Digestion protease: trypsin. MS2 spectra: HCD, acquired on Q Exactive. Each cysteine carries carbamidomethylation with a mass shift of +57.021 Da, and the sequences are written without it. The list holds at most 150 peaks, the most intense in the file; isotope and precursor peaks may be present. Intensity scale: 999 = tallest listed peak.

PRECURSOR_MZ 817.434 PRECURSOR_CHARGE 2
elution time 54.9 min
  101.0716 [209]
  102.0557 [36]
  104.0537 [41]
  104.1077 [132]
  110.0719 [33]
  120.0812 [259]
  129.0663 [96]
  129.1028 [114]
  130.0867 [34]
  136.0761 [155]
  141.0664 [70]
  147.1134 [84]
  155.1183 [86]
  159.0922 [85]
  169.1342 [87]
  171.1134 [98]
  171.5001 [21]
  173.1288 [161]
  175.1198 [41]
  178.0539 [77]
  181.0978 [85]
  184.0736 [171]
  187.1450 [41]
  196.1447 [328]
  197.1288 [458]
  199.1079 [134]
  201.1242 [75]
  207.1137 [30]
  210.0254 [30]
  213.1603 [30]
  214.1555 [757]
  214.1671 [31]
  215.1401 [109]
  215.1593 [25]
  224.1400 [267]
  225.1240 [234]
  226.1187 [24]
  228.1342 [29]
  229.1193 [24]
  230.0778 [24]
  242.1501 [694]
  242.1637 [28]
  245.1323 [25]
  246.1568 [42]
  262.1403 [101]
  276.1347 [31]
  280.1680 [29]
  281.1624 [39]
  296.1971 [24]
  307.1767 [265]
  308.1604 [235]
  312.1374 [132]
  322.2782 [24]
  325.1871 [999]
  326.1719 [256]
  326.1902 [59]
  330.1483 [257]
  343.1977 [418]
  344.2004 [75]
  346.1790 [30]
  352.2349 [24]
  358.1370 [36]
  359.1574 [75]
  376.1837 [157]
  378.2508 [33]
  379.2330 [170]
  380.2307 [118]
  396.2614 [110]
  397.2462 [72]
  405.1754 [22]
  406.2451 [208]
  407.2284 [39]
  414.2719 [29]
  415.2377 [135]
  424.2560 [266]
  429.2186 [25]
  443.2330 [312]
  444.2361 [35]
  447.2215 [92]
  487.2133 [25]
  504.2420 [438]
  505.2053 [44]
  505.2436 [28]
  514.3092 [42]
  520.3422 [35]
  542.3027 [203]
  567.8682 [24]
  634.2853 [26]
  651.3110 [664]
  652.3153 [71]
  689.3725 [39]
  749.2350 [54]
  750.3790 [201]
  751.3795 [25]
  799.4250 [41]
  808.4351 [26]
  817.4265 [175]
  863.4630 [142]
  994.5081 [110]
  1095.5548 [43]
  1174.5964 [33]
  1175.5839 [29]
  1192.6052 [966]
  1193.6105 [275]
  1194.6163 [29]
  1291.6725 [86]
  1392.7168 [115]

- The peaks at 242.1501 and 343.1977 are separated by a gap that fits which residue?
  A residue mass of 101.0477, that of threonine (T), matches the observed gap of 101.0476.

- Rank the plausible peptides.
  QLTVPTMLVFGANDK [very high]

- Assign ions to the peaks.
  325.1871 b(3)-H2O; 1192.6052 y(11); 214.1555 a(2); 242.1501 b(2); 651.3110 y(6); 197.1288 internal VP; 504.2420 y(5); 343.1977 b(3); 443.2330 internal PTML; 1193.6105 y(11) 13C; 224.1400 b(2)-H2O; 424.2560 b(4)-H2O; 120.0812 immonium F; 330.1483 internal PTM; 326.1719 b(3)-NH3; 225.1240 b(2)-NH3; 101.0716 a(1); 542.3027 internal PTMLV; 750.3790 y(7); 173.1288 internal TV-CO; 376.1837 y(3); 863.4630 y(8); 199.1079 internal PT; 312.1374 internal PTM-H2O; 1392.7168 y(13); 129.1028 y(1)-H2O; 994.5081 y(9); 215.1401 internal LT; 262.1403 y(2); 171.1134 internal PT-CO; 129.0663 internal GA; 447.2215 y(4); 169.1342 internal VP-CO; 1291.6725 y(12); 181.0978 internal PT-H2O; 147.1134 y(1); 344.2004 internal MLV; 359.1574 y(3)-NH3; 201.1242 internal TV; 652.3153 y(6) 13C; 326.1902 b(3)-H2O 13C; 1095.5548 y(10); 187.1450 internal LT-CO; 104.0537 immonium M; 689.3725 internal PTMLVF; 358.1370 internal GAND; 444.2361 internal PTML 13C; 130.0867 y(1)-NH3; 1174.5964 y(11)-H2O; 276.1347 internal FGA; 346.1790 internal TML; 213.1603 internal LV; 1175.5839 y(11)-NH3; 1194.6163 y(11) 13C2; 505.2436 y(5) 13C; 634.2853 y(6)-NH3; 808.4351 precursor-H2O(2+); 487.2133 y(5)-NH3; 215.1593 a(2) 13C; 751.3795 y(7) 13C; 245.1323 internal ML; 429.2186 internal VPTM; 230.0778 internal ND

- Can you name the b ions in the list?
  b2 and b3.

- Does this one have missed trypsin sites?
  No missed cleavages.

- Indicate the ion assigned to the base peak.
  The peak at m/z 325.1871 belongs to b(3)-H2O, i.e. the first 3 residues (QLT), charge 1+ after loss of water.

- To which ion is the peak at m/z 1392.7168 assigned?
  The annotation at m/z 1392.7168 is y(13), which stands for the last 13 residues (TVPTMLVFGANDK), charge 1+.